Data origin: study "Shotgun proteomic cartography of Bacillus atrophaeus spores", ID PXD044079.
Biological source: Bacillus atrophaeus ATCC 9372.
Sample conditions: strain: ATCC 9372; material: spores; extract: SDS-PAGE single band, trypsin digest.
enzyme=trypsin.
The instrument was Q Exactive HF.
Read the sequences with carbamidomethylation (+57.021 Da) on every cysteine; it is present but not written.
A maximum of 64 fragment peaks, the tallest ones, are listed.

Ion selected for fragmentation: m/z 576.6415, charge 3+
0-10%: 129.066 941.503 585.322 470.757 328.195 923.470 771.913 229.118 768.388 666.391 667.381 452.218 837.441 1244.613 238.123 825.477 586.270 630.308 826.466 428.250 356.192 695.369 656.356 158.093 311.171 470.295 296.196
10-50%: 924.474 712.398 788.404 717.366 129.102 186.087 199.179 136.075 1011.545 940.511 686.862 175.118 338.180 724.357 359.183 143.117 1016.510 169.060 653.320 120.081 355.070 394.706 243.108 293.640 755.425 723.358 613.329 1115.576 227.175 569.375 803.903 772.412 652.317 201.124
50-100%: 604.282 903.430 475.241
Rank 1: GQGIKEVIDAIEHYR - 0.99
PTMs: none
Monoisotopic mass: 1726.9002 Da
Mass error: +1.4 ppm
Measured neutral mass: 1726.903 Da
Order not fixed by the main ion series: G1-Q2
Ions assigned: {"175.118": "y1", "338.180": "y2", "475.241": "y3", "238.123": "y3^2", "604.282": "y4", "717.366": "y5", "359.183": "y5^2", "788.404": "y6", "394.706": "y6^2", "903.430": "y7", "452.218": "y7^2", "1016.510": "y8", "1115.576": "y9", "1244.613": "y10", "686.862": "y11^2", "771.913": "y13^2", "186.087": "b2", "243.108": "b3", "356.192": "b4", "613.329": "b6", "712.398": "b7", "825.477": "b8", "940.511": "b9", "470.757": "b9^2", "1011.545": "b10", "586.270": "y4-H2O", "293.640": "y4-H2O^2", "169.060": "b2-NH3", "695.369": "b7-NH3", "768.388": "b14-H2O^2", "158.093": "a2", "328.195": "a4", "201.124": "int. EV-CO", "229.118": "int. EV", "428.250": "int. GIKE", "470.295": "int. IKEV", "136.075": "immonium Y", "772.412": "y13^2 13C"}